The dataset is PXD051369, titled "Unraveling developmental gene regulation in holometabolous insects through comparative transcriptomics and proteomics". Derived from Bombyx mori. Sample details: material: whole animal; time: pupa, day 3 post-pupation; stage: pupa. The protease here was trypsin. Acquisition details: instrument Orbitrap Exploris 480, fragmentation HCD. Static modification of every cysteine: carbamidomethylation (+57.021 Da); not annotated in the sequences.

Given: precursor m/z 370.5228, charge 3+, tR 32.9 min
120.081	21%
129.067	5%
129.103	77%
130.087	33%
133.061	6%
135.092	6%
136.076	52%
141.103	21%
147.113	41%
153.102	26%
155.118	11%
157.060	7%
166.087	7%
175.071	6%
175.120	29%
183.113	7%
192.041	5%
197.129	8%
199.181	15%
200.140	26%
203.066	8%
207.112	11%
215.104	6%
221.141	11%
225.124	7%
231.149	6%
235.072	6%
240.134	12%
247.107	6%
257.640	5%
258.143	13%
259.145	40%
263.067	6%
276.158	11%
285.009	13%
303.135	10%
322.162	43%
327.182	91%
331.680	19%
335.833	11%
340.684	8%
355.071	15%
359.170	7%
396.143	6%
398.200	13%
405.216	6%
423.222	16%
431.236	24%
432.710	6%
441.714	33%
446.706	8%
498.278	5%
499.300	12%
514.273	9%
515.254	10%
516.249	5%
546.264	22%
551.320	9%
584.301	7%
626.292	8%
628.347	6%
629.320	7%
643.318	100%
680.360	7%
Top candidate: NISDEKFEK (prob. 99%)
Chemical formula: C48H76N12O18; Intensity explained: 31%; Cleavages seen: 7 of 8; Neutral mass: 1108.547 Da
Fragment annotation:
120.081	21% imm. F
129.067	5% n/a
129.103	77% y1-H2O
130.087	33% y1-NH3
133.061	6% n/a
135.092	6% n/a
136.076	52% n/a
141.103	21% n/a
147.113	41% y1
153.102	26% n/a
155.118	11% n/a
157.060	7% n/a
166.087	7% n/a
175.071	6% n/a
175.120	29% n/a
183.113	7% n/a
192.041	5% n/a
197.129	8% n/a
199.181	15% n/a
200.140	26% a2
203.066	8% n/a
207.112	11% n/a
215.104	6% n/a
221.141	11% n/a
225.124	7% n/a
231.149	6% n/a
235.072	6% n/a
240.134	12% n/a
247.107	6% n/a
257.640	5% n/a
258.143	13% y2-H2O
259.145	40% n/a
263.067	6% n/a
276.158	11% y2
285.009	13% n/a
303.135	10% n/a
322.162	43% n/a
327.182	91% n/a
331.680	19% y5-H2O++
335.833	11% n/a
340.684	8% y5++
355.071	15% n/a
359.170	7% n/a
396.143	6% n/a
398.200	13% y6++
405.216	6% y3-H2O
423.222	16% y3
431.236	24% n/a
432.710	6% y7-H2O++
441.714	33% y7++
446.706	8% n/a
498.278	5% n/a
499.300	12% n/a
514.273	9% n/a
515.254	10% n/a
516.249	5% n/a
546.264	22% n/a
551.320	9% y4
584.301	7% n/a
626.292	8% n/a
628.347	6% n/a
629.320	7% n/a
643.318	100% n/a
680.360	7% y5